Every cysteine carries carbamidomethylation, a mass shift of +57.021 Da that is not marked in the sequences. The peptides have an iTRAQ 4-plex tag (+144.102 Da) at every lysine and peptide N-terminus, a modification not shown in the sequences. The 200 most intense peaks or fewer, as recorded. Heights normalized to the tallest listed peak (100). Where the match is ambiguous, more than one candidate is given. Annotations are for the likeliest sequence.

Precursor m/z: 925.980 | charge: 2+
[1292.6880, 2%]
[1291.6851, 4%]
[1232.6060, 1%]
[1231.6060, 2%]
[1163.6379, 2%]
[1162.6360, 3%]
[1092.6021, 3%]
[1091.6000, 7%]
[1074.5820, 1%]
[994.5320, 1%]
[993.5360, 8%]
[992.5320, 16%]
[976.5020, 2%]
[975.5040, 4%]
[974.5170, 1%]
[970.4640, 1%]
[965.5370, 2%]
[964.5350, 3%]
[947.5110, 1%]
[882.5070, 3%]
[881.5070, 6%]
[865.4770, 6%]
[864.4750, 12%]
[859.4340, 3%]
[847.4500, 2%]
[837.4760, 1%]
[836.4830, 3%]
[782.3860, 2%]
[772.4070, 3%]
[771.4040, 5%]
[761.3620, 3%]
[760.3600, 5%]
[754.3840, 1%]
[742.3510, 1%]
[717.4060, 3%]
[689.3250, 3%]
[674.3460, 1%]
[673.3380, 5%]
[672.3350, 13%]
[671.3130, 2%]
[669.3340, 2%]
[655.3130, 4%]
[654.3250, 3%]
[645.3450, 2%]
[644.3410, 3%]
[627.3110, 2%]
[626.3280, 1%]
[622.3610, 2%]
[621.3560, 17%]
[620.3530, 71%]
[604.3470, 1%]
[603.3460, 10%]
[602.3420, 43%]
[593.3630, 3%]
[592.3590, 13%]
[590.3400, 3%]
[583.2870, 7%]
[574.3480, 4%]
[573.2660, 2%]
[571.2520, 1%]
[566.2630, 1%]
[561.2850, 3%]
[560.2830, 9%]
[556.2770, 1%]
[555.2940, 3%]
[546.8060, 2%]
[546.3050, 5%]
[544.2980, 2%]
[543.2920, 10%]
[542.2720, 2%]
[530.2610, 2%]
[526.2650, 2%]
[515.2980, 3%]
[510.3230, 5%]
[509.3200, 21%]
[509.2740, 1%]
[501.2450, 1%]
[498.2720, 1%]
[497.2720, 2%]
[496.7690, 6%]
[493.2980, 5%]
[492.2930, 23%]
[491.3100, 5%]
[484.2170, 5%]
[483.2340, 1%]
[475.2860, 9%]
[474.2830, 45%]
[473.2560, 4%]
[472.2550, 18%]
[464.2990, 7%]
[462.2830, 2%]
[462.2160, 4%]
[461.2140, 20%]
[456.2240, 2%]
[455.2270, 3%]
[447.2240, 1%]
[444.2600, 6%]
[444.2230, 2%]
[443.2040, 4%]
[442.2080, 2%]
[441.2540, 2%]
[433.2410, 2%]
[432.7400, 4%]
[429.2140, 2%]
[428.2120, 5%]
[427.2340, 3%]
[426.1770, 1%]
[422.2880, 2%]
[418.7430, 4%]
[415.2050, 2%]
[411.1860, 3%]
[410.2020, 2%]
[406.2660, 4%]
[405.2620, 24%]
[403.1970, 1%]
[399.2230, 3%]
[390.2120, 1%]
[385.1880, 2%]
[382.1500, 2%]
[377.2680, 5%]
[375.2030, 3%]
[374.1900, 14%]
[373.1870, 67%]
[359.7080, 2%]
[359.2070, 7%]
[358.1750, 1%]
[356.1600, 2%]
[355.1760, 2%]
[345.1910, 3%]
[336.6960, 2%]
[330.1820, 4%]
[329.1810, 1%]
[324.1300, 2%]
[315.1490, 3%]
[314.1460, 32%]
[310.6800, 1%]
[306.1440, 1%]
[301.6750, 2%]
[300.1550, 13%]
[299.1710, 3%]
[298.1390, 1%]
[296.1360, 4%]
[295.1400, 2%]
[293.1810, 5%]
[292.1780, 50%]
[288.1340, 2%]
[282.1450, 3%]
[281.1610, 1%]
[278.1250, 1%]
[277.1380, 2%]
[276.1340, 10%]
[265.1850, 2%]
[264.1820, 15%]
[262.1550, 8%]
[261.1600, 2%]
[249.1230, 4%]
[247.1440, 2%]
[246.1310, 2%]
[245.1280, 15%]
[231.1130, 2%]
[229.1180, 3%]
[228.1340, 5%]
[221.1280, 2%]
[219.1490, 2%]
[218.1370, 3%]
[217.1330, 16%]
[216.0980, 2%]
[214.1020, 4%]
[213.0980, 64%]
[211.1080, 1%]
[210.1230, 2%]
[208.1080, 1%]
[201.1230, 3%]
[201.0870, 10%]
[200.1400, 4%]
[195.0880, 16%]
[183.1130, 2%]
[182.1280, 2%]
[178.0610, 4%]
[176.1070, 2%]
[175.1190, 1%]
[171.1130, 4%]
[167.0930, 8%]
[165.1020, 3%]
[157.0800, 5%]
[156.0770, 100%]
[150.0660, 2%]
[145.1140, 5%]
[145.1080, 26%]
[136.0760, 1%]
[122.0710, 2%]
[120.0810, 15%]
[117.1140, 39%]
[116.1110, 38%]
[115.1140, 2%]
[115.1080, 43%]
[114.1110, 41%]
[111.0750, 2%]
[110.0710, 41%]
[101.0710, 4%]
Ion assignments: y1 (156.0770); y2 (213.0980); y3 (314.1460); y4 (461.2140); y5 (560.2830); y6 (689.3250); y7 (760.3600); y8 (859.4340); y11 (1231.6060); b1 (292.1780); b2 (405.2620); b3 (492.2930); b4 (620.3530); b5 (717.4060); b6 (864.4750); b7 (992.5320); b8 (1091.6000); b9 (1162.6360); b10 (1291.6851); y2-18 (195.0880); y3-18 (296.1360); y4-18 (443.2040); y5-18 (542.2720); y6-18 (671.3130); y7-18 (742.3510); y9-17 (970.4640); b3-18 (474.2830); b4-18 (602.3420); b6-17 (847.4500); b7-18 (974.5170); b7-17 (975.5040); b8-17 (1074.5820); a1 (264.1820); a2 (377.2680); a3 (464.2990); a4 (592.3590); a6 (836.4830); a7 (964.5350); int VA (171.1130); int LS-18 (183.1130); int QV-28 (200.1400); int AE (201.0870); int LS (201.1230); int EV-18 (211.1080); int SQ (216.0980); int PF-28 (217.1330); int VF-28 (219.1490); int FT-28 (221.1280); int QV (228.1340); int EV (229.1180); int FT-18 (231.1130); int PF (245.1280); int VF (247.1440); int FT (249.1230); int FQ (276.1340); int VAE-18 (282.1450); int FTG-18 (288.1340); int QVA (299.1710); int VAE (300.1550); int FTG (306.1440); int LSQ (329.1810); int QPF (373.1870); int FQV (375.2030); int VAEV (399.2230); int QVAE (428.2120); int AEVF (447.2240); int PFQV (472.2550); int QPFQ (501.2450); int PFQVA (543.2920); int PFQVAE (672.3350); imm Q (101.0710); imm H (110.0710); imm F (120.0810); tag ion (145.1080); tag reporter (114.1110); tag reporter (115.1080); tag reporter (115.1140); tag reporter (116.1110); tag reporter (117.1140); imm H iso1 (111.0750); y1 iso1 (157.0800); y2 iso1 (214.1020); int PF-28 iso1 (218.1370); int PF iso1 (246.1310); a1 iso1 (265.1850); int FQ iso1 (277.1380); b1 iso1 (293.1810); y3 iso1 (315.1490); int QPF iso1 (374.1900); b2 iso1 (406.2660); int QVAE iso1 (429.2140); y4 iso1 (462.2160); int PFQV iso1 (473.2560); b3-18 iso1 (475.2860); b3 iso1 (493.2980); int PFQVA iso1 (544.2980); y5 iso1 (561.2850); a4 iso1 (593.3630); b4-18 iso1 (603.3460); b4-18 iso2 (604.3470); b4 iso1 (621.3560); b4 iso2 (622.3610); int PFQVAE iso1 (673.3380); int PFQVAE iso2 (674.3460); y7 iso1 (761.3620); b6 iso1 (865.4770); a7 iso1 (965.5370); b7-17 iso1 (976.5020); b7 iso1 (993.5360); b7 iso2 (994.5320); b8 iso1 (1092.6021); b9 iso1 (1163.6379); y11 iso1 (1232.6060); b10 iso1 (1292.6880)
Peptide call: FLSQPFQVAEVFTGH 99%
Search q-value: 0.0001
Protein's organism: Mus musculus
Termini: one end was not made by the enzyme
Order not fixed by the main ion series: none

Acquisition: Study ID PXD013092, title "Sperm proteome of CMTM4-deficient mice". Sample organism: Mus musculus. Experimental condition: material: sperm; itraq mix: Cmtm4 knockout and wild type. The sample was digested using trypsin. Mass spectrometer used: Q Exactive.